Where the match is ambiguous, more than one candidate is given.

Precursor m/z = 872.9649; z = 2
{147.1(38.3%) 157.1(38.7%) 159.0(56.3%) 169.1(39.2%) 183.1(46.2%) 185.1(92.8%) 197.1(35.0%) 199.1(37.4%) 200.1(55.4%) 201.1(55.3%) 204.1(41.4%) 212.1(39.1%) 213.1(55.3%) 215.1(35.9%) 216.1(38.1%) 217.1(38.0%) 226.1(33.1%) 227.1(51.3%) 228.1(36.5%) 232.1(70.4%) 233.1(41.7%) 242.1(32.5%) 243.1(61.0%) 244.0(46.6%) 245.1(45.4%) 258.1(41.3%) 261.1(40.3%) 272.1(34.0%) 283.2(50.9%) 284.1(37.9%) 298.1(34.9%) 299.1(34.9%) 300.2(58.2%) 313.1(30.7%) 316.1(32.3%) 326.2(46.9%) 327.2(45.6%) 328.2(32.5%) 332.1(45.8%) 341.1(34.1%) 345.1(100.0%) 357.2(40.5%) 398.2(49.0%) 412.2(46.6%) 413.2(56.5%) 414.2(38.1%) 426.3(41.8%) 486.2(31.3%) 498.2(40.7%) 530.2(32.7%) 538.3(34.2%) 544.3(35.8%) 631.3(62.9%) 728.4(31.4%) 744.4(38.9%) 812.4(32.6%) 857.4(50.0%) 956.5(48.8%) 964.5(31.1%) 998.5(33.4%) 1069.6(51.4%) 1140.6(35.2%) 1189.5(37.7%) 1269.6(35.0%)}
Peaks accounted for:
y4 544.3
y5 +S 631.3
y6 +I 744.4
y7 +L 857.4
y8 +V 956.5
y9 +L 1069.6
y10 +A 1140.6
y11 +E 1269.6
b2 +C(+57.02)A 232.1
b3 +L 345.1
y3-18 412.2
a2 204.1
Matches:
1. C(+57.02)ALMEALVLISNQFK(+8.01) [0.99]
Monoisotopic mass: 1743.9143 Da; Precursor mass error: +0.5 ppm; Intensity explained: 22%; Protein: Exportin-5 (XPO5, Q9HAV4); Observed mass: 1743.915 Da

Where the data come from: The sample under study is from Homo sapiens. The spectra were recorded on Orbitrap Fusion. Fragment masses are of low resolution, good to about 0.5 m/z.